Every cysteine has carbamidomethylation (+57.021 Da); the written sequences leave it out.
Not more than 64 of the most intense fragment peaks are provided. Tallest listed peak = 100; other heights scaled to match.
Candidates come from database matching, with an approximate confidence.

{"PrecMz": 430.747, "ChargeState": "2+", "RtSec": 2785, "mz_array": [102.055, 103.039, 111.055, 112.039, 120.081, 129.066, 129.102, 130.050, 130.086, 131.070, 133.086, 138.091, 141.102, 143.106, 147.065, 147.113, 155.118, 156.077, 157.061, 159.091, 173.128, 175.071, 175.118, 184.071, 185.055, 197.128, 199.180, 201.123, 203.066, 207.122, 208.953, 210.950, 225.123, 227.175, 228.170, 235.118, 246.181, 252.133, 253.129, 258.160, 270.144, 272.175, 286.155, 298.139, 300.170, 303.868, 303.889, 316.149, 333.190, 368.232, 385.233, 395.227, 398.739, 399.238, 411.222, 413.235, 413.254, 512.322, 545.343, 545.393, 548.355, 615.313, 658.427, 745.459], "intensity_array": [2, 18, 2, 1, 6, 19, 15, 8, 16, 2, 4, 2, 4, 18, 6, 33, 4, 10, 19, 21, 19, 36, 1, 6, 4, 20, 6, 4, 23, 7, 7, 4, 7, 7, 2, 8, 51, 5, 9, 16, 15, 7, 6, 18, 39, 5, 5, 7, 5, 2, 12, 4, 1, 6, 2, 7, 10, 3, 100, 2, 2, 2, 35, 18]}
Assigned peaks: [(129.102, "y_1-H2O"), (130.086, "y_1-NH3"), (147.113, "y_1"), (159.091, "immonium W"), (173.128, "internal SL-CO"), (175.071, "a_2"), (185.055, "b_2-H2O"), (199.180, "internal LL-CO"), (201.123, "internal SL"), (203.066, "b_2"), (227.175, "internal LL"), (228.170, "y_2-H2O"), (246.181, "y_2"), (258.160, "internal WV-CO"), (272.175, "internal LW-CO"), (286.155, "internal WV"), (298.139, "b_3-H2O"), (300.170, "internal LW"), (316.149, "b_3"), (399.238, "internal LWV"), (411.222, "b_4-H2O"), (413.254, "internal LLW"), (512.322, "internal LLWV"), (545.343, "y_4"), (615.313, "b_5"), (658.427, "y_5"), (745.459, "y_6")]
Top candidate: N[Deamidated]SLLWVK, weak, 50%; alternatively N[Deamidated]SILWVK, weak, 50%
I/L variants: identical fragment masses.
Neutral mass: 859.479 Da

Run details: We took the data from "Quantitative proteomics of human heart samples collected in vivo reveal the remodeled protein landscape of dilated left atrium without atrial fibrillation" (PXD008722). Biological source: Homo sapiens. Recorded for this sample: material: right atrium biopsy; clinical group: mitral valve regurgitation; fraction: 9. Digestion was done with trypsin. Tandem mass spectra were obtained on Q Exactive by means of HCD fragmentation.